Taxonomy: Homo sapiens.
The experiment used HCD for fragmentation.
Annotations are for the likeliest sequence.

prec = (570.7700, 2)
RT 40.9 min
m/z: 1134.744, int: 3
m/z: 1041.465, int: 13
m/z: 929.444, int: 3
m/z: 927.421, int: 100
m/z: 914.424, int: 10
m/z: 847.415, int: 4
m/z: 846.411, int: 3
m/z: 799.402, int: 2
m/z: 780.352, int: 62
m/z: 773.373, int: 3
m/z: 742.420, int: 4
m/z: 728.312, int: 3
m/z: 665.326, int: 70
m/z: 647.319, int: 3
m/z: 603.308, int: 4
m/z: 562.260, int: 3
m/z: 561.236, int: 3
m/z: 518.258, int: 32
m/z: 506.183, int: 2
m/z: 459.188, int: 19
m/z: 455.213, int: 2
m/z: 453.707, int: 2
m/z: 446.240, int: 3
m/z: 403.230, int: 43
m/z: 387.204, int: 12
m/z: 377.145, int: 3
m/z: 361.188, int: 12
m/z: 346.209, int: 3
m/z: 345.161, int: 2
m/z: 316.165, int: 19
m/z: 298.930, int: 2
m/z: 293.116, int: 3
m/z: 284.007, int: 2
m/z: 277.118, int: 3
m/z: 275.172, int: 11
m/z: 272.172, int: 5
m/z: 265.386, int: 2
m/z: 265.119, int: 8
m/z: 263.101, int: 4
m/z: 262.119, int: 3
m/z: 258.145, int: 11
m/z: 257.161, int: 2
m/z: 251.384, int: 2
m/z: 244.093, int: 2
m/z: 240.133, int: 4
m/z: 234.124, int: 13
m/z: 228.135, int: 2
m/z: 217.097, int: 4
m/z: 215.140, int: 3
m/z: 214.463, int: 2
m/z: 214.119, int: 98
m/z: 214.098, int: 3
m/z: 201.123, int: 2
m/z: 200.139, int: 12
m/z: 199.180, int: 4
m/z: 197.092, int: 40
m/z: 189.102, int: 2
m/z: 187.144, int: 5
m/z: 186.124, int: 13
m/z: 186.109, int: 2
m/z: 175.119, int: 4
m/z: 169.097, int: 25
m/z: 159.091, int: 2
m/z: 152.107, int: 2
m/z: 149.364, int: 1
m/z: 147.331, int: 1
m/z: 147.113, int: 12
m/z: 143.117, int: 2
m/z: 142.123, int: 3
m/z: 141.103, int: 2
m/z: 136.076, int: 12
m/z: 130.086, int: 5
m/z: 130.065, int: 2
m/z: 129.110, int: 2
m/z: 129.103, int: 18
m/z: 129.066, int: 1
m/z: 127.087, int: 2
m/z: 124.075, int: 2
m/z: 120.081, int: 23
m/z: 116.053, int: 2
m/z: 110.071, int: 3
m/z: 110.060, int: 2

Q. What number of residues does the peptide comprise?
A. Its length is 10 residues.

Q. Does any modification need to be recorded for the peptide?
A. Modifications to report: none.

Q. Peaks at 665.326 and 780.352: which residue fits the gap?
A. A gap of 115.026 fits aspartate (D), residue mass 115.027.

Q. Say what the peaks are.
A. 120.081 [imm F], 129.066 [int. GA], 129.103 [y(1)-H2O], 130.086 [y(1)-NH3], 147.113 [y(1)], 186.124 [a(2)], 197.092 [b(2)-NH3], 214.119 [b(2)], 234.124 [int. NF-CO], 244.093 [int. DGA], 257.161 [y(2)-H2O], 258.145 [y(2)-NH3], 262.119 [int. NF], 263.101 [int. FD], 275.172 [y(2)], 346.209 [y(3)], 361.188 [b(3)], 377.145 [int. NFD], 403.230 [y(4)], 455.213 [y(8)-H2O++], 459.188 [b(4)-NH3], 518.258 [y(5)], 562.260 [precursor-NH3++], 647.319 [y(6)-H2O], 665.326 [y(6)], 780.352 [y(7)], 927.421 [y(8)], 1041.465 [y(9)]

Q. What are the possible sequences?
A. VNFDFDGAQK
Match probability: 0.99

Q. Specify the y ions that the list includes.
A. y1, y2, y3, y4, y5, y6, y7, y8 and y9.

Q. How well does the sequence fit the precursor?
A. A theoretical m/z of 570.7696 puts the error at +0.6 ppm.

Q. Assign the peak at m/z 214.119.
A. Assignment for m/z 214.119: b(2), i.e. the first 2 residues (VN), charge 1+.